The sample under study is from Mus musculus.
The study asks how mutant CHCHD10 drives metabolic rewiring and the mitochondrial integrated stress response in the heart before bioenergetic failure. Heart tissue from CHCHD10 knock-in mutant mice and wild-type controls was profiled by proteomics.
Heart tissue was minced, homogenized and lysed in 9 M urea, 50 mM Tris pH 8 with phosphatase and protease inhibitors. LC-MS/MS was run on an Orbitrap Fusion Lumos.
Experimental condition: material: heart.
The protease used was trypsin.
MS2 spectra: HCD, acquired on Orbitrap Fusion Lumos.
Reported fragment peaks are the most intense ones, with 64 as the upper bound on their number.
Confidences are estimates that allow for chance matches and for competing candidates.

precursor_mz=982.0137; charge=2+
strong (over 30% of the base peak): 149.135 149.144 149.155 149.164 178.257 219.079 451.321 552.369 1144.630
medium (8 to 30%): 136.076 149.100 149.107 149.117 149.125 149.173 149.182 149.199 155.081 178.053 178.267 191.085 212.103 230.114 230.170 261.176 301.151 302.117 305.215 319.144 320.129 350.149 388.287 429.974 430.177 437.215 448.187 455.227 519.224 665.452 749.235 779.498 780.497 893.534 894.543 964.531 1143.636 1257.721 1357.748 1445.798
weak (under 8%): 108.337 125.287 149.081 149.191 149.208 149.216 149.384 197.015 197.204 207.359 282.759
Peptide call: M[+15.9949]ATQASTLYSNNITK[+304.2071]
Probability correct: 99%
Elemental formula: C77[13C]7H140N20[15N]2O29S | Precursor mass error: +3.9 ppm | Explained intensity: 46% | Bonds covered: 10 of 14 | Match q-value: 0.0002 | Organism: Mus musculus | Neutral mass: 1962.013 Da | Residues the ladder does not order: M1-A2, S6-L8, Y9-S10
Ions assigned: 451.321 is y1; 552.369 is y2; 665.452 is y3; 779.498 is y4; 893.534 is y5; 1143.636 is y7; 219.079 is b2; 320.129 is b3; 448.187 is b4; 519.224 is b5; 155.081 is b2-64; 302.117 is b3-18; 430.177 is b4-18; 455.227 is b5-64; 191.085 is a2; 301.151 is int(ATQ); 136.076 is imm(Y); 305.215 is intact tag; 1144.630 is y7 isotope